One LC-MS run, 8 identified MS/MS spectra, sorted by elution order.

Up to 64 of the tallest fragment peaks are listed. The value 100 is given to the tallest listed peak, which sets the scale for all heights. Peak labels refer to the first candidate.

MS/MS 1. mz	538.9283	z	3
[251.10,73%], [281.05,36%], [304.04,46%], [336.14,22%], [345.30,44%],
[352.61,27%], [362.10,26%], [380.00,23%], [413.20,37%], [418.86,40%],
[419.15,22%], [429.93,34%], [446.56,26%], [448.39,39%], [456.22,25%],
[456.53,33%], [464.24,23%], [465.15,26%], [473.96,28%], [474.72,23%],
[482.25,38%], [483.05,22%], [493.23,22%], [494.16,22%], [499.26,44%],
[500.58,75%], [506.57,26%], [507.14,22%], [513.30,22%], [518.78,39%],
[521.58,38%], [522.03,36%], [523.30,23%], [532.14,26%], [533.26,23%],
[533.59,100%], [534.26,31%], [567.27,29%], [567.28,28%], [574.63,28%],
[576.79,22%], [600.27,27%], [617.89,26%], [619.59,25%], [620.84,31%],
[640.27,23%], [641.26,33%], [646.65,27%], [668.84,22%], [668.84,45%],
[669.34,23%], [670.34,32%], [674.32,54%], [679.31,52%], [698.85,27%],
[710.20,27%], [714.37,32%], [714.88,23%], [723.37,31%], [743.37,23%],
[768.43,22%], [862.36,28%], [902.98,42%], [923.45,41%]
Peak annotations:
y3 +TSE 336.14
y4 +K 464.24
y8 923.45
y12 2+ 668.84
y13 3+ +Y 500.58
y10-H2O 2+ 567.28
b6-H2O 674.32
b10-H2O 2+ 567.27
a2 251.10
parent-NH3 3+ 533.26
Peptide call: DYGKDLMEKAKTSE - 0.90
Chemical formula: C68H111N17O26S | Theoretical neutral mass: 1613.7607 Da | Error: +1.5 ppm | Backbone bonds with an ion: 5 of 13 | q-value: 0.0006 | Neutral mass: 1613.763 Da

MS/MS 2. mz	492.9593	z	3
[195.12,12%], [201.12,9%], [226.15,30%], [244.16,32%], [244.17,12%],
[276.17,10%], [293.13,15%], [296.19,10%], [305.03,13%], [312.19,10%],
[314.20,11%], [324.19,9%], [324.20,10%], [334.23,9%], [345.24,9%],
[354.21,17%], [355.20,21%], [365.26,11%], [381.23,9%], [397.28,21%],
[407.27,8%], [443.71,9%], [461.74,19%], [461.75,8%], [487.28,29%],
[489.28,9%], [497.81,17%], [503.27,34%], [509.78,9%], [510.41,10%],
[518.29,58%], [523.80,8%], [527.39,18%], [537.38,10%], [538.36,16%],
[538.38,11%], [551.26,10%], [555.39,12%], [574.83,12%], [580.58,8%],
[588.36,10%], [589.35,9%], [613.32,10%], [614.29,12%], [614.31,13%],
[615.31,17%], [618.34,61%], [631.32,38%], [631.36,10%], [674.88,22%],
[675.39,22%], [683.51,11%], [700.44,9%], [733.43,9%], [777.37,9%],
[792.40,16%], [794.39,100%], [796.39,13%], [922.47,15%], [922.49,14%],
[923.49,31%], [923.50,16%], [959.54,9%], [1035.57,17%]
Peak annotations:
y2 +PK 244.17
y4 +MQ 503.27
y5 +Q 631.32
y6 +Y 794.39
y7 +K 922.49
y7 2+ 461.74
y8 +L 1035.57
y8 2+ 518.29
y9 2+ +I 574.83
y10 2+ +S 618.34
y11 2+ +L 674.88
b5 555.39
y3-H2O 354.21
y3-NH3 355.20
y5-NH3 614.29
y6-NH3 777.37
y8-NH3 2+ 509.78
b3-NH3 312.19
b5-H2O 537.38
b5-NH3 538.36
parent-NH3 3+ 487.28
Peptide call: KLSILKYQMQPK - 0.99
Chemical formula: C68H117N17O17S | Theoretical neutral mass: 1475.8534 Da | Error: +1.8 ppm | Backbone bonds with an ion: 9 of 11 | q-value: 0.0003 | Neutral mass: 1475.856 Da

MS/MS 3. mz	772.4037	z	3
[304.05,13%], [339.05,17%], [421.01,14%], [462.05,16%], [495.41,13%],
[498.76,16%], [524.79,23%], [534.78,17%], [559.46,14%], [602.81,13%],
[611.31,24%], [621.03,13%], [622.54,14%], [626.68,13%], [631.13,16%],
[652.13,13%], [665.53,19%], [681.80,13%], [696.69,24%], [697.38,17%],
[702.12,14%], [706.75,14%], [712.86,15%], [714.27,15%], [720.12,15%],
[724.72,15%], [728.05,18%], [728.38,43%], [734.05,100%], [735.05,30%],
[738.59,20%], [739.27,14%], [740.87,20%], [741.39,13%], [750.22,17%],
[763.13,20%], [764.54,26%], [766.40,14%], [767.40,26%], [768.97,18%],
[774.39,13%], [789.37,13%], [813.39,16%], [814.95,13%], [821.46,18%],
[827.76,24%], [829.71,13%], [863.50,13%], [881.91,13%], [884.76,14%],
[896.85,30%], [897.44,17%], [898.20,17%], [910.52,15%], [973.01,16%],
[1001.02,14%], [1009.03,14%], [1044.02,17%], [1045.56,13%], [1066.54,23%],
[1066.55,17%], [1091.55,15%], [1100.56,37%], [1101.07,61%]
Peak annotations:
y16 2+ 821.46
y19 2+ +ESS 973.01
b10 2+ 498.76
b13 2+ +AGP 611.31
b21 2+ 1044.02
b22 2+ +L 1100.56
b13-NH3 2+ 602.81
b22-H2O 2+ 1091.55
parent-H2O 3+ 766.40
b22 2+ isotope 1101.07
Peptide call: GKANESSPKPAGPPPERDIASLP - 0.90
Chemical formula: C100H163N29O34 | Theoretical neutral mass: 2314.1917 Da | Error: -1.1 ppm | Backbone bonds with an ion: 6 of 22 | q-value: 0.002 | Neutral mass: 2314.189 Da

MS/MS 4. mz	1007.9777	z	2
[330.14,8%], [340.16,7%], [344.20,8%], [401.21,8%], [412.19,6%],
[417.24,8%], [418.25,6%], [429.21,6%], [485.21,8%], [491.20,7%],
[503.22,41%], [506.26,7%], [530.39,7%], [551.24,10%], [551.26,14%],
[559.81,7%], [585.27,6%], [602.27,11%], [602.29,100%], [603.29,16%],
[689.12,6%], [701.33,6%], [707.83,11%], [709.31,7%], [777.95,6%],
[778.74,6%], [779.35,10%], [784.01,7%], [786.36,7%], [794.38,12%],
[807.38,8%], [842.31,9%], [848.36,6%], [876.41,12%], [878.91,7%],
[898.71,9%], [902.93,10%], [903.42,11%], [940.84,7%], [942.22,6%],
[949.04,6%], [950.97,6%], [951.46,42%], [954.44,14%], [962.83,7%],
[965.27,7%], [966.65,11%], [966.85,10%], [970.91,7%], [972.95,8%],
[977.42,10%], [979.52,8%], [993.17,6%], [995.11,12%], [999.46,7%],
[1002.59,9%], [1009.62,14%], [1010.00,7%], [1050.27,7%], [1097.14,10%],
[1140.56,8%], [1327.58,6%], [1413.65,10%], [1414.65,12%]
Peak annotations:
y3 +PHS 340.16
y6 +PGG 551.26
y8 +PM 779.35
y9 +P 876.41
y16 1413.65
y20 2+ 950.97
b4 503.22
b5 +V 602.29
b4-H2O 485.21
b5-NH3 585.27
parent-NH3 2+ 999.46
y16 isotope 1414.65
Peptide call: NPYQVPSGPAGAPPMPGGPHS - 0.90
Chemical formula: C89H131N25O27S | Theoretical neutral mass: 2013.9367 Da | Error: +2.1 ppm | Backbone bonds with an ion: 7 of 20 | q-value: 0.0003 | Neutral mass: 2013.941 Da

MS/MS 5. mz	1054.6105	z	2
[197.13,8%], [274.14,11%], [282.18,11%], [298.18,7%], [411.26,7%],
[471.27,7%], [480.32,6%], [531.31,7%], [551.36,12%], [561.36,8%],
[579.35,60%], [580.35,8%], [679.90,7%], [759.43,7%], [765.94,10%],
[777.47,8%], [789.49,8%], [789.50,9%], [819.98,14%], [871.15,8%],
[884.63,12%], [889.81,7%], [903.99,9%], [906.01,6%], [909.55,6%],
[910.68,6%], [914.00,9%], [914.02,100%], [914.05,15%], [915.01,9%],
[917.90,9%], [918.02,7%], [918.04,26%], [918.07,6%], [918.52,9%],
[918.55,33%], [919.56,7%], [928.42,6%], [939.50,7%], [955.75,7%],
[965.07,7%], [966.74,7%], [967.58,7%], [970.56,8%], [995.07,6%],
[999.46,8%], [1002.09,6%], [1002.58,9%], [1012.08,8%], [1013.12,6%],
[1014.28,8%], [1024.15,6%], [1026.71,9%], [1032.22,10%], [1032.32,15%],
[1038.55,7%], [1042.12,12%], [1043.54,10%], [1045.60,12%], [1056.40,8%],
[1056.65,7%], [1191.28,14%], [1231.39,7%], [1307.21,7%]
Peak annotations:
y3 +PAS 274.14
y18 2+ 914.02
y19 2+ +I 970.56
b3 +API 282.18
b6 +PVT 579.35
b8 +PI 789.49
b16 2+ 819.98
b18 2+ +PV 918.04
b20 2+ +PA 1002.09
parent-H2O 2+ 1045.60
internal IPVT 411.26
b18 2+ isotope 918.55
Peptide call: APIPVTPIGTLKPQPQPVPAS - 0.90
Chemical formula: C98H162N24O27 | Theoretical neutral mass: 2107.2041 Da | Error: +1.1 ppm | Backbone bonds with an ion: 7 of 20 | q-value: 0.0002 | Neutral mass: 2107.206 Da

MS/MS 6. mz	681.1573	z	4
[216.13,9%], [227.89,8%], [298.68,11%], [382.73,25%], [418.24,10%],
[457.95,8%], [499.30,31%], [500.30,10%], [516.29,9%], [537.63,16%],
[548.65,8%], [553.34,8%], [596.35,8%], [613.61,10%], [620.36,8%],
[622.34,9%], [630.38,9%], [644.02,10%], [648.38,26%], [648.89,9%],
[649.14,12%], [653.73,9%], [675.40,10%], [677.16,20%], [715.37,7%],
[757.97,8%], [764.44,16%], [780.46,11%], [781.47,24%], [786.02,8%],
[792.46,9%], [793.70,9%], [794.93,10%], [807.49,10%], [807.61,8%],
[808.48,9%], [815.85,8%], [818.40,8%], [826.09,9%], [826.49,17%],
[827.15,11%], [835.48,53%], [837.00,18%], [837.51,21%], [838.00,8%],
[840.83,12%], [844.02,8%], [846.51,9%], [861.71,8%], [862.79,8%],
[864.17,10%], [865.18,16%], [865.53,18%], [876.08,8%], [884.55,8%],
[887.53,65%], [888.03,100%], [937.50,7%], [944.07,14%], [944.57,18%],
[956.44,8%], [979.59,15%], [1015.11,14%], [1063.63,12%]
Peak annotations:
y12 2+ 780.46
y13 2+ +L 837.00
y14 2+ +T 887.53
y15 2+ +L 944.07
y16 2+ +A 979.59
y17 2+ +A 1015.11
y18 2+ +P 1063.63
b5 499.30
b6 +P 596.35
b6 2+ 298.68
b8 +PA 764.44
b8 2+ 382.73
b9 +A 835.48
b9 2+ 418.24
b22 3+ 826.49
b23 3+ +L 864.17
a9 807.49
y13 2+ isotope 837.51
y14 2+ isotope 888.03
y15 2+ isotope 944.57
Peptide call: AASRLPPAALTLKQFMRRQQVLLL - 0.90
Chemical formula: C123H213N37O30S | Theoretical neutral mass: 2720.6000 Da | Error: +0.0 ppm | Backbone bonds with an ion: 10 of 23 | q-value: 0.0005 | Neutral mass: 2720.600 Da

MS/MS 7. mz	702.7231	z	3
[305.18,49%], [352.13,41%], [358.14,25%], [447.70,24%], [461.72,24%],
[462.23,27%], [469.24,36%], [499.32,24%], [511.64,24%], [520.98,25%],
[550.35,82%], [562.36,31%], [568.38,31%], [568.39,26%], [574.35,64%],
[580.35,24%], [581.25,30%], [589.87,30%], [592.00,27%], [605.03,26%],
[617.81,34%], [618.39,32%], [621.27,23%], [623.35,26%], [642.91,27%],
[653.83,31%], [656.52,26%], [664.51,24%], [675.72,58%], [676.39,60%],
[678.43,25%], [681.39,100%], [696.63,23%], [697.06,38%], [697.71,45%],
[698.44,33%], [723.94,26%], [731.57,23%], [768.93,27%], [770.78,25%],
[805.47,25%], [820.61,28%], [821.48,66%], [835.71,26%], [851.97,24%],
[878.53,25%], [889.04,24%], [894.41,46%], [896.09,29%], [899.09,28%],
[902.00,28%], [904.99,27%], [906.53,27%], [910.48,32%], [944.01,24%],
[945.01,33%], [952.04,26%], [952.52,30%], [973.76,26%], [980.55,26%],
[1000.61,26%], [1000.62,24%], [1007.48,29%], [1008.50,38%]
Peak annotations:
y3 +TKG 305.18
y6 +GLV 574.35
y10 1000.61
y11 2+ +V 550.35
y16 2+ 821.48
y18 2+ +GI 906.53
b3 +M(ox)FG 352.13
b8 894.41
b8 2+ 447.70
b9 +I 1007.48
b11 2+ +VQ 617.81
b16 2+ 851.97
b18 2+ +VT 952.04
y5-H2O 499.32
parent-CH4SO 3+ 681.39
parent-NH3 3+ 697.06
Peptide call: M(ox)FGIDKDAIVQAVKGLVTKG - 0.99
Chemical formula: C94H160N24O28S | Theoretical neutral mass: 2105.1555 Da | Error: -3.8 ppm | Backbone bonds with an ion: 11 of 19 | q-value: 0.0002 | Neutral mass: 2105.147 Da

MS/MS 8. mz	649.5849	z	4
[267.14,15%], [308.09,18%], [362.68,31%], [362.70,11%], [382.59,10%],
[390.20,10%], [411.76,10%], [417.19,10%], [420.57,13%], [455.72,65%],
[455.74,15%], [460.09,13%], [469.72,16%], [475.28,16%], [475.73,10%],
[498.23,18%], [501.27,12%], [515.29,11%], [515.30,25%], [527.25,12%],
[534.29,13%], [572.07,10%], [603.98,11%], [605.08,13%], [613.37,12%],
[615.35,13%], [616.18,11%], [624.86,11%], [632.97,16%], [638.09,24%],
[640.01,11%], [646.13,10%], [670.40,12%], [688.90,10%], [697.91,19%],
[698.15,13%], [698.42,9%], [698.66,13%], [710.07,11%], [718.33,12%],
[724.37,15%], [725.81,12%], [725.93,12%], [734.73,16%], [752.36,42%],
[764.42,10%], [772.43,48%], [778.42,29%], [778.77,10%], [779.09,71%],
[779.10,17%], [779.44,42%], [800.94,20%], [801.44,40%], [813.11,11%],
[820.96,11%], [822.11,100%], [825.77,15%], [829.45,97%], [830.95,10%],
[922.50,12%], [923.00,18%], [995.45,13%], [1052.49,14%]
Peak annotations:
y6 718.33
y13 2+ 772.43
y13 3+ 515.29
y14 2+ +G 800.94
y14 3+ 534.29
y15 2+ +G 829.45
y16 2+ +W 922.50
y20 3+ 778.42
y21 3+ +M 822.11
b6 752.36
b7 2+ +W 469.72
b8 +G 995.45
b8 2+ 498.23
b9 +G 1052.49
y4-NH3 417.19
a6 724.37
y16 2+ isotope 923.00
Peptide call: MMLRGYWGGPAFLRKLFHLGMN - 0.90
Chemical formula: C121H183N33O25S3 | Theoretical neutral mass: 2594.3225 Da | Error: -4.6 ppm | Backbone bonds with an ion: 7 of 21 | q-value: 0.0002 | Neutral mass: 2594.310 Da

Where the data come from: The sample originates from Mus musculus. The samples were not digested with a protease. For these measurements the instrument was timsTOF HT.